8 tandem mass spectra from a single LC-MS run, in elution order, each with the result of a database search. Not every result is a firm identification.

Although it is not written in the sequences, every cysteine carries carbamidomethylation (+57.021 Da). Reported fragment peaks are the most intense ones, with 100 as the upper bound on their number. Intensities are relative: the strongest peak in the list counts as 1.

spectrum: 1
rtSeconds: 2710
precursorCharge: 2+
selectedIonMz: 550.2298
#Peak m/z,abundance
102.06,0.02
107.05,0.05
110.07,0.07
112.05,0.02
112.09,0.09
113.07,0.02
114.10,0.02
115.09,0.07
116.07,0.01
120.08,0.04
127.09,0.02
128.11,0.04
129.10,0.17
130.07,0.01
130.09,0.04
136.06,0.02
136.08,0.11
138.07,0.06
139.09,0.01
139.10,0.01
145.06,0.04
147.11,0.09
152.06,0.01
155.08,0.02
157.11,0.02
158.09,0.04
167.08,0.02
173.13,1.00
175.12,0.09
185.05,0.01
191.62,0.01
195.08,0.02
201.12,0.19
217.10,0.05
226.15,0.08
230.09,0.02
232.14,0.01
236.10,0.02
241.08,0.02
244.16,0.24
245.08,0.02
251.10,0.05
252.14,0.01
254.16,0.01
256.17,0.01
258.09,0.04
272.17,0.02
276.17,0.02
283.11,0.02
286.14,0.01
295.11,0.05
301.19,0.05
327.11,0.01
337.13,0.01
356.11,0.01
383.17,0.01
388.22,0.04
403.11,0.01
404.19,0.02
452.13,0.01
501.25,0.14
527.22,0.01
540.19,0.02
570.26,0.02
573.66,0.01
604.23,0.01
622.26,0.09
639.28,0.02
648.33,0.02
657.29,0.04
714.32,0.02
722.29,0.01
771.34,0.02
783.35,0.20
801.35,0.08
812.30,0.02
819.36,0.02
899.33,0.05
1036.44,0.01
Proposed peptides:
- SLSGSS(ph)PCPK, 75%
- SLSGS(ph)SPCPK, 20%
Assigned peaks (top candidate):
| m/z | ion |
|---|---|
| 129.10 | y1-H2O+ |
| 130.09 | y1-NH3+ |
| 145.06 | int(SG) |
| 147.11 | y1+ |
| 173.13 | a2+ |
| 201.12 | b2+ |
| 226.15 | y2-H2O+ |
| 230.09 | int(PC-CO) |
| 244.16 | y2+ |
| 258.09 | int(PC) |
| 404.19 | y3+ |
| 501.25 | y4+ |
| 570.26 | y5-H3PO4+ |
| 657.29 | y6-H3PO4+ |
| 714.32 | y7-H3PO4+ |
| 801.35 | y8-H3PO4+ |
| 812.30 | y7+ |
| 899.33 | y8+ |

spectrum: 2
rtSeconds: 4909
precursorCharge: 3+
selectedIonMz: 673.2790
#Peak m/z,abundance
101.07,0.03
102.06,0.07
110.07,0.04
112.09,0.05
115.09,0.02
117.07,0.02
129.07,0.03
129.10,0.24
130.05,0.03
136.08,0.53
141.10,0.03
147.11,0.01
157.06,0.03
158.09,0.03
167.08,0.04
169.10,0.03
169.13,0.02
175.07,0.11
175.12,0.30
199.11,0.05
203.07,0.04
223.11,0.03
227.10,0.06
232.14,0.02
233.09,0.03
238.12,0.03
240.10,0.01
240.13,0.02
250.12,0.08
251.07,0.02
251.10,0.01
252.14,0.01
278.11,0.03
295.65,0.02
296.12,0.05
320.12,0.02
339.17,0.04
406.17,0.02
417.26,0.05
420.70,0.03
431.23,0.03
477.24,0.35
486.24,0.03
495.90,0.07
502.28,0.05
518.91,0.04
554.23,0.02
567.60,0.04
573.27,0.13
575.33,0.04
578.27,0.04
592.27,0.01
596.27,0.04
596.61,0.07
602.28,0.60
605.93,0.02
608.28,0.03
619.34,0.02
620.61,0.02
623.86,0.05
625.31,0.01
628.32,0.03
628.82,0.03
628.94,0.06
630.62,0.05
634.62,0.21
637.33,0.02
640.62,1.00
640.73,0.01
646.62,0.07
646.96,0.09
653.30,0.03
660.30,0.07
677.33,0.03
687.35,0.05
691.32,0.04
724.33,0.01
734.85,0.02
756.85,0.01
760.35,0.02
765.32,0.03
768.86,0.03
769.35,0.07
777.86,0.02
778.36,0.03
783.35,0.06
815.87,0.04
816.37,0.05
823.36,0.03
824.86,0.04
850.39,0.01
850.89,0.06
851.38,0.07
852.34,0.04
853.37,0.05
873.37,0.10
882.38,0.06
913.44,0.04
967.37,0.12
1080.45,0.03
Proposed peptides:
- DSYSS(ph)SRSDLYSSGRDR, 45%
- DSYSSS(ph)RSDLYSSGRDR, 35%
- DSYS(ph)SSRSDLYSSGRDR, 15%
Assigned peaks (top candidate):
| m/z | ion |
|---|---|
| 112.09 | Imm-R-NH3 |
| 136.08 | Imm-Y |
| 158.09 | y1-NH3+ |
| 175.07 | a2+ |
| 175.12 | y1+ |
| 203.07 | b2+ |
| 223.11 | int(SY-CO) |
| 233.09 | int(SY-H2O) |
| 251.10 | int(SY) |
| 252.14 | y4++ |
| 295.65 | y5++ |
| 339.17 | y6++ |
| 420.70 | y7++ |
| 477.24 | y8++ |
| 486.24 | y4-NH3+ |
| 578.27 | y10++ |
| 640.62 | p-H3PO4+++ |
| 660.30 | y6-NH3+ |
| 677.33 | y6+ |
| 691.32 | y12-NH3++ |
| 765.32 | b7-H3PO4+ |
| 777.86 | y14-H3PO4++ |
| 778.36 | y14-H3PO4++ isotope |
| 823.36 | y7-NH3+ |
| 852.34 | b8-H3PO4+ |
| 873.37 | b16-H3PO4++ |
| 967.37 | b9-H3PO4+ |

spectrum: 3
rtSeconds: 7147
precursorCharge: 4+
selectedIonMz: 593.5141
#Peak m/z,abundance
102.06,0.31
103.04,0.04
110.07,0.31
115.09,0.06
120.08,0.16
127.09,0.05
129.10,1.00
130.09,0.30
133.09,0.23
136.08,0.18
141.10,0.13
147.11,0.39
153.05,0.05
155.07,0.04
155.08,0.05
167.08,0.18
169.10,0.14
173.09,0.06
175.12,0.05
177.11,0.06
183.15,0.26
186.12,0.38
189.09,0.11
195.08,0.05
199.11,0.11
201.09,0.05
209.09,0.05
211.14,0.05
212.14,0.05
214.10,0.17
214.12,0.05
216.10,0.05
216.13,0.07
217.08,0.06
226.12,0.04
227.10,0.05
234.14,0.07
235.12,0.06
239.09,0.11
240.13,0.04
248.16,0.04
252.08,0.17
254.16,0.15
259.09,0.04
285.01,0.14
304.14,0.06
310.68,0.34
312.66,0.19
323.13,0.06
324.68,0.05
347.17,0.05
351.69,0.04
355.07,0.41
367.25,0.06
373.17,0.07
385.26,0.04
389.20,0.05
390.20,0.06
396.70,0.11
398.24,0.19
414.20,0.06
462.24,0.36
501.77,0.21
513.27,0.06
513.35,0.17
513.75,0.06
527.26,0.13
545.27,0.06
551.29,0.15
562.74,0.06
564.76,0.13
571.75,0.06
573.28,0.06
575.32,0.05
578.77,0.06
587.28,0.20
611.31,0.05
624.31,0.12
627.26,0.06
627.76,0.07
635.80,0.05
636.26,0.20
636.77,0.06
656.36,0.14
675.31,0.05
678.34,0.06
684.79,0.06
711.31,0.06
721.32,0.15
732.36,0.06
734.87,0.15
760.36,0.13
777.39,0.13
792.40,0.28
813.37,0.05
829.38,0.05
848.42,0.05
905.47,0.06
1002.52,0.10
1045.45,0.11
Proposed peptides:
- KSES(ph)PFRETEPLVS(ph)PHQDK, 80%
- KSESPFRET(ph)EPLVS(ph)PHQDK, 15%
Assigned peaks (top candidate):
| m/z | ion |
|---|---|
| 102.06 | Imm-E |
| 110.07 | Imm-H |
| 120.08 | Imm-F |
| 129.10 | y1-H2O+ |
| 130.09 | y1-NH3+ |
| 147.11 | y1+ |
| 173.09 | b3++ |
| 199.11 | b2-NH3+ |
| 216.13 | b2+ |
| 312.66 | y5++ |
| 347.17 | y6-H3PO4++ |
| 373.17 | y3-NH3+ |
| 390.20 | y3+ |
| 396.70 | y7-H3PO4++ |
| 414.20 | b4-H3PO4+ |
| 501.77 | y9-H3PO4++ |
| 527.26 | y4+ |
| 562.74 | b9-H2O++ |
| 571.75 | b9++ |
| 587.28 | b10-H3PO4++ |
| 624.31 | y5+ |
| 627.26 | b10-H2O++ |
| 627.76 | b10-NH3++ |
| 635.80 | b11-H3PO4++ |
| 636.26 | b10++ |
| 684.79 | b11++ |
| 721.32 | y12-H2O++ |
| 760.36 | int(PFRETE) |
| 792.40 | y7-H3PO4+ |
| 1002.52 | y9-H3PO4+ |

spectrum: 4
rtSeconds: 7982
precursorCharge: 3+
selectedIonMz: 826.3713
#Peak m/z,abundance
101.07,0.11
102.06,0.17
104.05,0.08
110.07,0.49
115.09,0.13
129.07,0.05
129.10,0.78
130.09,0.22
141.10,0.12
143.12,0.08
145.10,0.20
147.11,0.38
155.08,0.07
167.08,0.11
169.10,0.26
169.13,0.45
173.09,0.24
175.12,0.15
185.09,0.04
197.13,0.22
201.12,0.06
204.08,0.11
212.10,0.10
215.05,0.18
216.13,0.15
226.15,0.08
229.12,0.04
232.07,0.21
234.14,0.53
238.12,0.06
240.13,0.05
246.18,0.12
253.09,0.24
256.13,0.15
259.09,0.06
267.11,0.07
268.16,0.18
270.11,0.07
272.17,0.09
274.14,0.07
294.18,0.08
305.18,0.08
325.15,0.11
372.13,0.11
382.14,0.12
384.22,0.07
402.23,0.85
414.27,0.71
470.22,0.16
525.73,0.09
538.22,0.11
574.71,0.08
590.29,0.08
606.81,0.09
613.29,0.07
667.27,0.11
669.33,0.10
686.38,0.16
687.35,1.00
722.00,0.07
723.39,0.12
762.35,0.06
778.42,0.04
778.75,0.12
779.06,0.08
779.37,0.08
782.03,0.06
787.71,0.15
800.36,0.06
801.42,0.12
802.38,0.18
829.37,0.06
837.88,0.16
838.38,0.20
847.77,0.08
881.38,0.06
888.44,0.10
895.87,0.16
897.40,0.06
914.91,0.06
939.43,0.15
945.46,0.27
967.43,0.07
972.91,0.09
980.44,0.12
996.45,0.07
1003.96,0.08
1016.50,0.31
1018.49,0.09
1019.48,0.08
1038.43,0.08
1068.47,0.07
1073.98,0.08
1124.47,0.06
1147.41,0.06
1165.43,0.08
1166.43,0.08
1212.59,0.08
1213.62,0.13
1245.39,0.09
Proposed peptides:
- TATS(ph)PKETVEEGVEHDPGMPASK, 65%
- TATSPKET(ph)VEEGVEHDPGMPASK, 30%
Assigned peaks (top candidate):
| m/z | ion |
|---|---|
| 102.06 | Imm-E |
| 104.05 | Imm-M |
| 110.07 | Imm-H |
| 129.10 | y1-H2O+ |
| 130.09 | y1-NH3+ |
| 141.10 | int(PA-CO) |
| 145.10 | a2+ |
| 147.11 | y1+ |
| 155.08 | b2-H2O+ |
| 169.10 | int(PA) |
| 173.09 | b2+ |
| 201.12 | int(TV) |
| 216.13 | y2-H2O+ |
| 226.15 | int(PK) |
| 229.12 | int(VE) |
| 234.14 | y2+ |
| 253.09 | int(HD) |
| 256.13 | b3-H2O+ |
| 259.09 | int(EE) |
| 267.11 | int(EH) |
| 270.11 | int(DPG) |
| 274.14 | b3+ |
| 305.18 | y3+ |
| 382.14 | int(EHD) |
| 384.22 | y4-H2O+ |
| 402.23 | y4+ |
| 470.22 | y9++ |
| 525.73 | y10-H2O++ |
| 590.29 | y6+ |
| 669.33 | y7-H2O+ |
| 687.35 | y7+ |
| 802.38 | y8+ |
| 829.37 | b15-H2O++ |
| 895.87 | b16++ |
| 897.40 | y17-H2O++ |
| 939.43 | y9+ |
| 972.91 | b18++ |
| 1038.43 | b19++ |
| 1068.47 | y10+ |
| 1124.47 | b10+ |
| 1212.59 | b12-H3PO4+ |

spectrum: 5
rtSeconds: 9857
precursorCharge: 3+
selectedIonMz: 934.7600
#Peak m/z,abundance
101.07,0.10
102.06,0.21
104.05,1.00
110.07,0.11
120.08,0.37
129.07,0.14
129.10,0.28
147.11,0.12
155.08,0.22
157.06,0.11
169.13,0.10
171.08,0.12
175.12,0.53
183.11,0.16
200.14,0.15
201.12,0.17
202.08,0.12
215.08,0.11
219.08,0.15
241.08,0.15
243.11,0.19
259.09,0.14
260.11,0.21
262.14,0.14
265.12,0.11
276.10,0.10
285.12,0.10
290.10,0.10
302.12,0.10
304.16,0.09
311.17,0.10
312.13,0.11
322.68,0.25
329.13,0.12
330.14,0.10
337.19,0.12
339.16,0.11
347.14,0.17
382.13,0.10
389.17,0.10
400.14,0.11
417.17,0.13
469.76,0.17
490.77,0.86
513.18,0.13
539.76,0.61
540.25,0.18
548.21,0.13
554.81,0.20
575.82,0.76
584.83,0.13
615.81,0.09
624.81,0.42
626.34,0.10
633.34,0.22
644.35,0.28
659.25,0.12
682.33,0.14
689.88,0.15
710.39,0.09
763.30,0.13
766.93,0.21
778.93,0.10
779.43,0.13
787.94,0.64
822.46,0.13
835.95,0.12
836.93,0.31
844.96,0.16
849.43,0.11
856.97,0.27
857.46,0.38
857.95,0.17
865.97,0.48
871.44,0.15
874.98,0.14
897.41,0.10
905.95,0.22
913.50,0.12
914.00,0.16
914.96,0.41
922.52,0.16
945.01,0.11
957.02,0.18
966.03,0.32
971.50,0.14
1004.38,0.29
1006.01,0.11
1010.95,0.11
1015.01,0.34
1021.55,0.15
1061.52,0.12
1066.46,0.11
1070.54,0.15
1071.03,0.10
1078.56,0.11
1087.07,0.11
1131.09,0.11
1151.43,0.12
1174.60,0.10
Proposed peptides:
- AGMSSNQSISS(ph)PVLDAVPRT(ph)PSRER, 95%
Monoisotopic mass: 2801.2569 Da | Precursor error: +0.5 ppm | Bonds covered: 12 of 24 | Order not shown by the fragments: A1-G2, S5-N6, Q7-S8, I9-S11, P12-L14, A16-V17, P18-T20, P21-R23
Assigned peaks:
| m/z | ion |
|---|---|
| 101.07 | a2+ |
| 102.06 | Imm-E |
| 104.05 | Imm-M |
| 129.07 | b2+ |
| 175.12 | y1+ |
| 183.11 | int(SI-H2O) |
| 201.12 | int(SI) |
| 202.08 | int(SN) |
| 219.08 | int(MS) |
| 243.11 | int(NQ) |
| 260.11 | b3+ |
| 276.10 | int(GMS) |
| 304.16 | y2+ |
| 312.13 | int(SNQ-H2O) |
| 322.68 | y5++ |
| 329.13 | b4-H2O+ |
| 330.14 | int(SNQ) |
| 347.14 | b4+ |
| 417.17 | int(SSNQ) |
| 490.77 | y8-H3PO4++ |
| 539.76 | y8++ |
| 548.21 | b6+ |
| 575.82 | y10-H3PO4++ |
| 615.81 | y10-H2O++ |
| 624.81 | y10++ |
| 626.34 | y5-H2O+ |
| 633.34 | y11-H3PO4++ |
| 644.35 | y5+ |
| 659.25 | b7-NH3+ |
| 682.33 | y11++ |
| 689.88 | y12-H3PO4++ |
| 763.30 | b8+ |
| 787.94 | y14-H3PO4++ |
| 836.93 | y14++ |
| 871.44 | y15-H3PO4++ |
| 914.96 | y16-H3PO4++ |
| 971.50 | y17-H3PO4++ |
| 1015.01 | y18-H3PO4++ |

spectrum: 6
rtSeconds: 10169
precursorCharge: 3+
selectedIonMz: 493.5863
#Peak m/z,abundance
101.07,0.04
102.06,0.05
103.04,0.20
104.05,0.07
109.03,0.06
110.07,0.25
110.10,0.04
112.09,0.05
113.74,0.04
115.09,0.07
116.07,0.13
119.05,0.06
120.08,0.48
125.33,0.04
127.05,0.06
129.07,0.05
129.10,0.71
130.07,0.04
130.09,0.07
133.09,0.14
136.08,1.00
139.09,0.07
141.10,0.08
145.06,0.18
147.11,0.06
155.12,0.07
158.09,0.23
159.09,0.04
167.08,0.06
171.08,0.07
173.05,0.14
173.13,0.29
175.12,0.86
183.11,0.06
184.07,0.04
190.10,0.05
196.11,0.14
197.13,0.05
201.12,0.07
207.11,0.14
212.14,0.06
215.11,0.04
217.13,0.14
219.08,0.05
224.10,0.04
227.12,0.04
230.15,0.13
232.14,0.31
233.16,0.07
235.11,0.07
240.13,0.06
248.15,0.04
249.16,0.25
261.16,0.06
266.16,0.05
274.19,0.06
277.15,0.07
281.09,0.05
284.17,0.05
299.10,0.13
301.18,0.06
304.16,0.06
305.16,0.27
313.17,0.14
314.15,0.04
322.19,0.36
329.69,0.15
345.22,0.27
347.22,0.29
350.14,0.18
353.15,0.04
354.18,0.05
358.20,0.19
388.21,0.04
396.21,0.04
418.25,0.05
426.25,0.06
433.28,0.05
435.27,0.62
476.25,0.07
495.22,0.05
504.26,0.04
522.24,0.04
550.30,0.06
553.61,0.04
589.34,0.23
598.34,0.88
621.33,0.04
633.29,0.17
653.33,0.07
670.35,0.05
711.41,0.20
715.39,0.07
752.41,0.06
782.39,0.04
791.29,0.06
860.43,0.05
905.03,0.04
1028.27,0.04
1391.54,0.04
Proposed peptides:
- TKSINGS(ph)LYIFR, 80%
- TKS(ph)INGSLYIFR, 15%
Assigned peaks (top candidate):
| m/z | ion |
|---|---|
| 112.09 | Imm-R-NH3 |
| 120.08 | Imm-F |
| 136.08 | Imm-Y |
| 158.09 | y1-NH3+ |
| 175.12 | y1+ |
| 212.14 | b2-H2O+ |
| 230.15 | b2+ |
| 305.16 | y2-NH3+ |
| 322.19 | y2+ |
| 418.25 | y3-NH3+ |
| 435.27 | y3+ |
| 476.25 | y8-H3PO4++ |
| 598.34 | y4+ |
| 670.35 | b7-H3PO4+ |
| 711.41 | y5+ |
Likely interfering peptide: ARFEELNADLFR, 3+, precursor 494.26. Ions: b4+ 504.26, y4+ 550.30, b5+ 633.29, b7+ 860.43

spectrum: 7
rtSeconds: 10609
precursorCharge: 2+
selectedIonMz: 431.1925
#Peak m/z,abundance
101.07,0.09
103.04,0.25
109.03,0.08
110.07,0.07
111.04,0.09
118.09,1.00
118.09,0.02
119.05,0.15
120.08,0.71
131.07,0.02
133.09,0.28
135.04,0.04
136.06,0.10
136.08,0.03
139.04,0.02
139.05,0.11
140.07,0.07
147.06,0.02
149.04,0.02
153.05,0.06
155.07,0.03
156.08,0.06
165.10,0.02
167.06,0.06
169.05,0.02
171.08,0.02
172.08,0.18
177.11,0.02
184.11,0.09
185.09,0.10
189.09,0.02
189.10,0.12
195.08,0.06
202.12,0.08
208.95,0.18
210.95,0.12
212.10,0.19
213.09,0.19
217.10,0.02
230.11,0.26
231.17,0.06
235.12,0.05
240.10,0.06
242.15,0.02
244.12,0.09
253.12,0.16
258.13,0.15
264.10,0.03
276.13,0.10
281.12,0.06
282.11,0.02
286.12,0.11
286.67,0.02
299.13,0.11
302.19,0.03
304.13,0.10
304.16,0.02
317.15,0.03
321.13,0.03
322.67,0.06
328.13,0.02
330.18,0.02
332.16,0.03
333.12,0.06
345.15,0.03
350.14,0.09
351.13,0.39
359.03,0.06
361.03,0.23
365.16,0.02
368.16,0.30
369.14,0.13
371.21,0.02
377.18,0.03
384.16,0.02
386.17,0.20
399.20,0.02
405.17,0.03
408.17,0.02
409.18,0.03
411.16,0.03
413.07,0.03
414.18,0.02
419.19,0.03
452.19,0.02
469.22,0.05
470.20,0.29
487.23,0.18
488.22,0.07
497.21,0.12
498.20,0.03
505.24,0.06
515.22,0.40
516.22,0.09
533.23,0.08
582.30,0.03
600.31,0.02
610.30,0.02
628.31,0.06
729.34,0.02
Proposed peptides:
- QTSS(ph)FLV, 90%
- QTS(ph)SFLV, 5%
Monoisotopic mass: 860.3681 Da | Precursor error: +2.7 ppm | Bonds covered: 4 of 6 | Order not shown by the fragments: Q1-T2, S4-F5
Assigned peaks (top candidate):
| m/z | ion |
|---|---|
| 101.07 | a1+ |
| 118.09 | y1+ |
| 120.08 | Imm-F |
| 202.12 | a2+ |
| 212.10 | b2-H2O+ |
| 213.09 | b2-NH3+ |
| 230.11 | b2+ |
| 231.17 | y2+ |
| 299.13 | b3-H2O+ |
| 317.15 | b3+ |
| 386.17 | b4-H3PO4+ |
| 533.23 | b5-H3PO4+ |

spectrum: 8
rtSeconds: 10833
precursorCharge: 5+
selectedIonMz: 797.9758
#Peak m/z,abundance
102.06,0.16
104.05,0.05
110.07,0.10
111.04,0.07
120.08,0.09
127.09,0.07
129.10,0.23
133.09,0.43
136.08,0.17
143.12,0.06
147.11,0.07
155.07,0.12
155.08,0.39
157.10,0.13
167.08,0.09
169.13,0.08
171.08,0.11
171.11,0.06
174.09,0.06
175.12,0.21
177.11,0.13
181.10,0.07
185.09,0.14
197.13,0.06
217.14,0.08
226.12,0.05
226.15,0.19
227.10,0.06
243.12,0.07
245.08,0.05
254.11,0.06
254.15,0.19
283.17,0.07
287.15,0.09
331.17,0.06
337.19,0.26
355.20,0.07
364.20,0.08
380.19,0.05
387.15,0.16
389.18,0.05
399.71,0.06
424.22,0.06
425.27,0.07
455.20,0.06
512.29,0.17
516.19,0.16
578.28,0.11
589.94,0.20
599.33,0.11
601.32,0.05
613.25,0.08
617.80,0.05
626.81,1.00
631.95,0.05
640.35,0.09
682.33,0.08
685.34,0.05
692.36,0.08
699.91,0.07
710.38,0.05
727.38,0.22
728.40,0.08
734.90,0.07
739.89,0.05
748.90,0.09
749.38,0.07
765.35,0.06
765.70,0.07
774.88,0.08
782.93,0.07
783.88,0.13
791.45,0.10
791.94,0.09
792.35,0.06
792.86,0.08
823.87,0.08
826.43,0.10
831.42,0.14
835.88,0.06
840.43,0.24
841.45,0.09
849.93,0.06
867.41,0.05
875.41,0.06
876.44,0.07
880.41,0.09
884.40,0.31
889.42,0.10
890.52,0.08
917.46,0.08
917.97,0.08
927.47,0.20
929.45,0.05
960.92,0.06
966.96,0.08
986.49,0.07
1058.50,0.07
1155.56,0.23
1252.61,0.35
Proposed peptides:
- NS(ph)PVTKT(ph)PPRDLPTIPGVTSPSSDEPPMEASQSHLR, 45%
- NS(ph)PVTKTPPRDLPT(ph)IPGVTSPSSDEPPMEASQSHLR, 30%
- NS(ph)PVT(ph)KTPPRDLPTIPGVTSPSSDEPPMEASQSHLR, 10%
Assigned peaks (top candidate):
| m/z | ion |
|---|---|
| 102.06 | Imm-E |
| 104.05 | Imm-M |
| 110.07 | Imm-H |
| 127.09 | int(PG-CO) |
| 129.10 | int(GV-CO) |
| 155.08 | int(PG) |
| 157.10 | int(GV) |
| 167.08 | int(SP-H2O) |
| 169.13 | int(PV-CO) |
| 175.12 | y1+ |
| 185.09 | int(SP) |
| 197.13 | int(PV) |
| 227.10 | int(EP) |
| 245.08 | int(DE) |
| 254.15 | int(PGV) |
| 355.20 | int(PGVT) |
| 364.20 | y6++ |
| 380.19 | b4-H3PO4+ |
| 387.15 | int(PSSD) |
| 399.71 | y7++ |
| 425.27 | y3+ |
| 455.20 | int(EPPM) |
| 512.29 | y4+ |
| 516.19 | int(PSSDE) |
| 578.28 | y10++ |
| 589.94 | y16+++ |
| 617.80 | y11-H2O++ |
| 626.81 | y11++ |
| 640.35 | y5+ |
| 682.33 | y12-H2O++ |
| 727.38 | y6+ |
| 783.88 | b14-H3PO4++ |
| 792.35 | y14++ |
| 792.86 | y14++ isotope |
| 823.87 | b14-H2O++ |
| 835.88 | y15++ |
| 840.43 | b15-H3PO4++ |
| 880.41 | b15-H2O++ |
| 884.40 | y16++ |
| 889.42 | b15++ |
| 917.46 | b17-H3PO4++ |
| 927.47 | y8+ |
| 1058.50 | y9+ |
| 1155.56 | y10+ |
| 1252.61 | y11+ |

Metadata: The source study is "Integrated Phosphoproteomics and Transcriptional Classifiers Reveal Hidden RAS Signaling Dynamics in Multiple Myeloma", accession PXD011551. Organism(s): Homo sapiens. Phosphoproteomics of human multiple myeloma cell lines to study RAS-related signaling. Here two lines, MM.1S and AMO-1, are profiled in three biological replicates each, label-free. Sample details: health: multiple myeloma; strain: AMO-1; extract: phosphopeptide enrichment (Fe3+-IMAC). The protease here was trypsin. The peptide ions were fragmented by HCD; the mass spectrometer was Q Exactive Plus.